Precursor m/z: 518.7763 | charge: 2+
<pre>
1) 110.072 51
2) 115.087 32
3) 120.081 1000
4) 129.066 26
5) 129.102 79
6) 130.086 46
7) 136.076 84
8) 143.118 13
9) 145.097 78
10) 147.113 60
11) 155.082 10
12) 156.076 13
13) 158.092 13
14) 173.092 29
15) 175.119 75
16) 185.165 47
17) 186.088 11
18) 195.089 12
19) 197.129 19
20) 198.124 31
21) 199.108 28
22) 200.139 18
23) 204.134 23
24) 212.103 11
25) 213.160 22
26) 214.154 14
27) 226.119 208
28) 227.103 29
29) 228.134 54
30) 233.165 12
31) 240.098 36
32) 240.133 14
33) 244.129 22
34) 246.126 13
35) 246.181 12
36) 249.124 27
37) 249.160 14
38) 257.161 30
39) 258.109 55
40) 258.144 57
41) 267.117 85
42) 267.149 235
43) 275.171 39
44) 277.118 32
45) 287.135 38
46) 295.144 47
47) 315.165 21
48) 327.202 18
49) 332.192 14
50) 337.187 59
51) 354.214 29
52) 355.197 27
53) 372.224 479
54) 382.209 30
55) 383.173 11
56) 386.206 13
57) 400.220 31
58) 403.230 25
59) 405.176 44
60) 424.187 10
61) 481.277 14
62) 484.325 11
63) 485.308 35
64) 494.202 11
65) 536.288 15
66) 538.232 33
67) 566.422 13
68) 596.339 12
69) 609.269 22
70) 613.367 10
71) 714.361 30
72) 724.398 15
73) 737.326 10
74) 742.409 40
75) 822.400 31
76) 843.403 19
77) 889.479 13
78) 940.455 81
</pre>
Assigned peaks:
120.081,immonium F
129.102,y1-H2O
130.086,y1-NH3
147.113,y1
198.124,PQ-CO internal
226.119,PQ internal
240.098,EQ-H2O internal
249.124,FE-CO internal
257.161,y2-H2O
258.109,EQ internal
258.144,y2-NH3
267.149,a2
275.171,y2
277.118,FE internal
295.144,b2
354.214,y3-H2O
355.197,y3-NH3
372.224,y3
405.176,FEQ internal
424.187,b3
485.308,y4
596.339,y5-NH3
613.367,y5
724.398,y6-H2O
742.409,y6
889.479,y7
Candidate sequences:
  FFEQIPQK	firm
Modified residues: none
Calculated mass: 1035.5389 Da
Mass error: -0.9 ppm
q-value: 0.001
Organism: Spodoptera frugiperda
Observed mass: 1035.538 Da
Order not fixed by the main ion series: none

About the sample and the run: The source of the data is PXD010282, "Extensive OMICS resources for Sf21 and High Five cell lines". Species in the dataset: Spodoptera frugiperda and Trichoplusia ni. Recorded for this sample: strain: Sf21; material: cells; extract: tryptic peptides, high pH reversed-phase prefractionated; method: MaxQuant Andromeda peak list, HCD FTMS. The sample was digested using trypsin. The peak lists were processed by MaxQuant, which moves fragments of known charge to their 1+ m/z.